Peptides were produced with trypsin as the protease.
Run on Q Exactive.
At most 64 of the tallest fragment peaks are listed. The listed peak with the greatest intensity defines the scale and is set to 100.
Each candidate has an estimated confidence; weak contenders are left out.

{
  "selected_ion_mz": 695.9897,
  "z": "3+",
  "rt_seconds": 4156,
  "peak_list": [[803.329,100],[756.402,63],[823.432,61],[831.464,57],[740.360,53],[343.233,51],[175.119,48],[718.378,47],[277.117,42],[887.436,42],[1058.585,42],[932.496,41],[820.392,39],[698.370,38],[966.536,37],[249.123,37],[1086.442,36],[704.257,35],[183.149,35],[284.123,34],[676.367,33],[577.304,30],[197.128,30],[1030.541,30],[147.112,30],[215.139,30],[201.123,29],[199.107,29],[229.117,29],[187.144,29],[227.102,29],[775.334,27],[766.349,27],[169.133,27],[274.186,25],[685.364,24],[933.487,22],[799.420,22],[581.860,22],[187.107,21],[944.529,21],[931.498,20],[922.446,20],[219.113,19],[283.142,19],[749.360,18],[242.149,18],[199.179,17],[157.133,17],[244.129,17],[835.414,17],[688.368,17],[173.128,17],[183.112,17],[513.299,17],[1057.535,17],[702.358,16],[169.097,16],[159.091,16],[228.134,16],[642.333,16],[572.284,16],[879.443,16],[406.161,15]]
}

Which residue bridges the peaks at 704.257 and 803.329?
Peak-to-peak difference 99.072; matches valine (V), residue mass 99.068.

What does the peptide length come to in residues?
Number of residues: 19.

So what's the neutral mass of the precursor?
2084.947 Da, from (m/z − 1.00728) × 3.

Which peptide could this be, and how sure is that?
SDGSHYGVPEGLFYSM[Oxidation]PVK 99%

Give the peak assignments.
y(1) at 147.112 | internal PEG at 284.123 | y(3) at 343.233 | y(5)-CH4SO at 513.299 | y(5) at 577.304 | y(6)-CH4SO at 676.367 | b(7) at 704.257 | y(6) at 740.360 | a(8) at 775.334 | b(8) at 803.329 | y(7)-CH4SO at 823.432 | y(7) at 887.436 | y(9) at 1057.535 | b(11) at 1086.442

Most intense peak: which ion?
m/z 803.329 represents b(8), namely the first 8 residues (SDGSHYGV), charge 1+.